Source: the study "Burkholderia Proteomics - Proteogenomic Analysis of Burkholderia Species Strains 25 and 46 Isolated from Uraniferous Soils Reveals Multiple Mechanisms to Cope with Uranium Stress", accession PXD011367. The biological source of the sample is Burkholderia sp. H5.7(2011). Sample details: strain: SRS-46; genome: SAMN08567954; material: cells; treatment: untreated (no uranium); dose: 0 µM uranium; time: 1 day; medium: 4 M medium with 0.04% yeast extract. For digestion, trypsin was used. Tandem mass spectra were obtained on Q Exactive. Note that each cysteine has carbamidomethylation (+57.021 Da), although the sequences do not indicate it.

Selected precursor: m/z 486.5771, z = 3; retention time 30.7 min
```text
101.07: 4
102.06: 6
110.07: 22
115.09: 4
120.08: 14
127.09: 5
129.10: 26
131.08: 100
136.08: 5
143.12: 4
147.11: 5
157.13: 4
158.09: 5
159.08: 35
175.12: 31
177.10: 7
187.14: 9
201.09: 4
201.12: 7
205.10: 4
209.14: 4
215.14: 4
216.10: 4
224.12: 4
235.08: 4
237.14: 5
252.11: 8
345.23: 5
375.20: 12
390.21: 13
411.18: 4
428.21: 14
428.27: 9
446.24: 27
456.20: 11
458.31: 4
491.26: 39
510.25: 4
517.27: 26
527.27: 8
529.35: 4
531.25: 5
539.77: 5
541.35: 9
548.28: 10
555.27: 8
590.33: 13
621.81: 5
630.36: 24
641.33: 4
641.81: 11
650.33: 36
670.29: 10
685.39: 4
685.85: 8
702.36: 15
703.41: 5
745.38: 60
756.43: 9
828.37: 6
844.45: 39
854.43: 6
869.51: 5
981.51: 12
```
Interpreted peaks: a2 at 131.08 | y7 at 745.38 | y9(2+) at 491.26 | y8 at 844.45 | y12(2+) at 650.33 | b2 at 159.08 | y1 at 175.12 | y4 at 446.24 | y5 at 517.27 | y6 at 630.36 | Imm-H at 110.07 | Imm-F at 120.08 | y3 at 375.20 | y9 at 981.51 | int GFNH at 456.20 | y12-17(2+) at 641.81 | y10(2+) at 548.28 | y13(2+) at 685.85 | int NH at 252.11 | int GF-28 at 177.10 | Imm-E at 102.06 | b8 at 828.37 | int HV at 237.14 | y10-17(2+) at 539.77 | y11(2+) at 621.81 | y1-17 at 158.09 | int HV-28 at 209.14 | int NH-28 at 224.12 | b3 at 216.10 | int GF at 205.10 | int AE at 201.09
Plausible peptides: {"SAGFNHVDLAAAER": "firm"}
PTMs: none; Elemental formula: C62H96N20O21; Cleavages seen: 12 of 13; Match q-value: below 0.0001; Measured neutral mass: 1456.709 Da; Stretches of unproven order: A12-E13